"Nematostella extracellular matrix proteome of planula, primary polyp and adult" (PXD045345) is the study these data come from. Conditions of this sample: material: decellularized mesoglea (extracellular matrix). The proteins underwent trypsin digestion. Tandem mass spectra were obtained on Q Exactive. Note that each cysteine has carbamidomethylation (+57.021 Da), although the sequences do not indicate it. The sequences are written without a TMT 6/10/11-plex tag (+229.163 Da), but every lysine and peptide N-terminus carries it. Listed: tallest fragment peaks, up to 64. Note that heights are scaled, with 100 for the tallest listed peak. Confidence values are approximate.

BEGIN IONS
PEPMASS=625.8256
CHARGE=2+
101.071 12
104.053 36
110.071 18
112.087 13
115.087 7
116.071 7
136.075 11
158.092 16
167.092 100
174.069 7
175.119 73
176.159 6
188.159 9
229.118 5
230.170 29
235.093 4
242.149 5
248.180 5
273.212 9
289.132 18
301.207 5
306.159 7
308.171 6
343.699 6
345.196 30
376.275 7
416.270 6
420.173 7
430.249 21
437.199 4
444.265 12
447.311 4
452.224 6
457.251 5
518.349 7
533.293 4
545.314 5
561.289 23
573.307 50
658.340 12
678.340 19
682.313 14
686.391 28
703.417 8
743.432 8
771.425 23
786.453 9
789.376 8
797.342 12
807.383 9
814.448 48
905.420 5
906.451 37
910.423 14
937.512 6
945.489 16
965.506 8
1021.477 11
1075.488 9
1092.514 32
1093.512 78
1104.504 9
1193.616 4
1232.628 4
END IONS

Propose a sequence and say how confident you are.
* DVELQMMR, 0.99

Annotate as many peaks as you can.
101.071	Imm-Q
104.053	Imm-M
112.087	Imm-R-NH3
158.092	y1-NH3
175.119	y1
229.118	internal VE
230.170	cleaved tag
242.149	internal LQ
289.132	y2-NH3
306.159	y2
345.196	b1
416.270	a2
420.173	y3-NH3
437.199	y3
444.265	b2
545.314	a3
573.307	b3
678.340	y5
686.391	b4
786.453	a5
789.376	y6-H2O
807.383	y6
814.448	b5
906.451	y7
945.489	b6

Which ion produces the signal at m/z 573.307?
That's b3 at m/z 573.307, in other words the first 3 residues (DVE), charge 1+.

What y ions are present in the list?
y1, y2, y3, y5, y6 and y7.